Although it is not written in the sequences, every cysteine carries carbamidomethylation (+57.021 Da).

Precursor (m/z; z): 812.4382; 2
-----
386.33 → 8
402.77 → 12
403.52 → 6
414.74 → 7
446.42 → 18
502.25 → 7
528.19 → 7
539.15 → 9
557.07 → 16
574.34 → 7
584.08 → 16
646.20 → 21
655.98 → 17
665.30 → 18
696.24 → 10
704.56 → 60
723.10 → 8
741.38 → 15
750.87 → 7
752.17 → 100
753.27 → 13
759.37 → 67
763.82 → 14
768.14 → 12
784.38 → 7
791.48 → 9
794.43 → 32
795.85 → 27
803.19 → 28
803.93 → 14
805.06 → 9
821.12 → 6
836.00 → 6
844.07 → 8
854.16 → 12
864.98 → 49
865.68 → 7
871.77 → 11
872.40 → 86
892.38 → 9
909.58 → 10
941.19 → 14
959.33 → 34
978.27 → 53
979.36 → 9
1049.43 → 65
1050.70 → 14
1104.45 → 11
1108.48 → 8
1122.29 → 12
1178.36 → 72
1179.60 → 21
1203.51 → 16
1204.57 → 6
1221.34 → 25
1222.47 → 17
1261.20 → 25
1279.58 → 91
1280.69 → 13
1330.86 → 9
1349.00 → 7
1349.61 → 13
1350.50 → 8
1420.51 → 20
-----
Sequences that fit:
#1 TDKTEALLSYVQAGK | 99%
Mods: none | Formula: C71H118N18O25 | Explained intensity: 64% | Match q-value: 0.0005 | Taxon: Trichococcus patagoniensis | Neutral mass: 1622.862 Da | Stretches of unproven order: T1-D2, G14-K15
Labelled peaks:
-----
386.33 → 8 <?>
402.77 → 12 <?>
403.52 → 6 <?>
414.74 → 7 <?>
446.42 → 18 <?>
502.25 → 7 <y5>
528.19 → 7 <?>
539.15 → 9 <?>
557.07 → 16 <b5-H2O>
574.34 → 7 <?>
584.08 → 16 <?>
646.20 → 21 <b6>
655.98 → 17 <?>
665.30 → 18 <y6>
696.24 → 10 <?>
704.56 → 60 <y13++>
723.10 → 8 <?>
741.38 → 15 <?>
750.87 → 7 <?>
752.17 → 100 <y7>
753.27 → 13 <y7 isotope>
759.37 → 67 <b7>
763.82 → 14 <?>
768.14 → 12 <?>
784.38 → 7 <?>
791.48 → 9 <?>
794.43 → 32 <?>
795.85 → 27 <?>
803.19 → 28 <parent-H2O++>
803.93 → 14 <?>
805.06 → 9 <?>
821.12 → 6 <?>
836.00 → 6 <?>
844.07 → 8 <?>
854.16 → 12 <?>
864.98 → 49 <?>
865.68 → 7 <?>
871.77 → 11 <?>
872.40 → 86 <b8>
892.38 → 9 <?>
909.58 → 10 <?>
941.19 → 14 <?>
959.33 → 34 <b9>
978.27 → 53 <y9>
979.36 → 9 <y9 isotope>
1049.43 → 65 <y10>
1050.70 → 14 <?>
1104.45 → 11 <b10-H2O>
1108.48 → 8 <?>
1122.29 → 12 <b10>
1178.36 → 72 <y11>
1179.60 → 21 <?>
1203.51 → 16 <b11-H2O>
1204.57 → 6 <?>
1221.34 → 25 <b11>
1222.47 → 17 <b11 isotope>
1261.20 → 25 <?>
1279.58 → 91 <y12>
1280.69 → 13 <y12 isotope>
1330.86 → 9 <?>
1349.00 → 7 <?>
1349.61 → 13 <b12>
1350.50 → 8 <b12 isotope>
1420.51 → 20 <b13>
-----

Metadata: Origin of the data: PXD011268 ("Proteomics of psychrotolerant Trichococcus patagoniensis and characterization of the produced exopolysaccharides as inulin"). The sample was prepared from Trichococcus patagoniensis. Proteolytic enzyme: trypsin. The fragmentation method was CID, and the measurements were made on LTQ Orbitrap. Expect fragment mass errors of up to 0.5 m/z.